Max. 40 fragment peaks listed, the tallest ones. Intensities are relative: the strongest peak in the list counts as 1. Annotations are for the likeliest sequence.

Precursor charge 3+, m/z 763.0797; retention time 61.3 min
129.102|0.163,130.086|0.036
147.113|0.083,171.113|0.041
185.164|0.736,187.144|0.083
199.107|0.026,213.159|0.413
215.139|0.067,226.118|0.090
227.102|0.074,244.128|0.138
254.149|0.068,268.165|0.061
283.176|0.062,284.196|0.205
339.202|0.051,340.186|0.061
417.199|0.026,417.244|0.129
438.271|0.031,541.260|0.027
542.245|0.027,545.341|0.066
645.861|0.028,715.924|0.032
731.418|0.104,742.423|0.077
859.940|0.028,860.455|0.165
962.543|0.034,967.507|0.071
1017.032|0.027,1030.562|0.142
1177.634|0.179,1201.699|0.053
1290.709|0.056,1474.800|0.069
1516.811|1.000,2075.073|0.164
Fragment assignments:
- 129.102: y1-H2O
- 130.086: y1-NH3
- 147.113: y1
- 171.113: int(VA)
- 185.164: a2
- 187.144: int(TL-CO)
- 199.107: int(PE-CO)
- 213.159: b2
- 215.139: int(TL)
- 226.118: int(AAT-H2O)
- 227.102: int(PE)
- 244.128: int(AAT)
- 284.196: b3
- 340.186: int(PEL)
- 417.199: int(TLSD)
- 417.244: y4
- 438.271: b5-H2O
- 545.341: y5
- 645.861: y10 2+
- 731.418: y6
- 859.940: y14 2+
- 860.455: y7
- 1030.562: y8
- 1177.634: y9
- 1290.709: y10
- 1516.811: y12
- 2075.073: y18
Match: IVAATLSDPELFK[Acetyl]EWKGNVK - 99%
Monoisotopic mass: 2286.2260 Da
Matched intensity: 87%
Backbone bonds with an ion: 12 of 19
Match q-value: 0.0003
Source protein: Aspartate aminotransferase, cytoplasmic (Got1, P05201)
Protein positions: 306-325
Residues the ladder does not order: I1-V2, A4-L6, S7-D8, P9-E10, G17-V19

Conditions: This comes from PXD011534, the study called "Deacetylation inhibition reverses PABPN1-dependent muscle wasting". Sample organism: Mus musculus. The sample: genotype: PABPN1 knockdown (shRNA); extract: acetyl-lysine peptide enrichment. The digest was prepared with trypsin. The mass spectrometer used for acquisition was Q Exactive.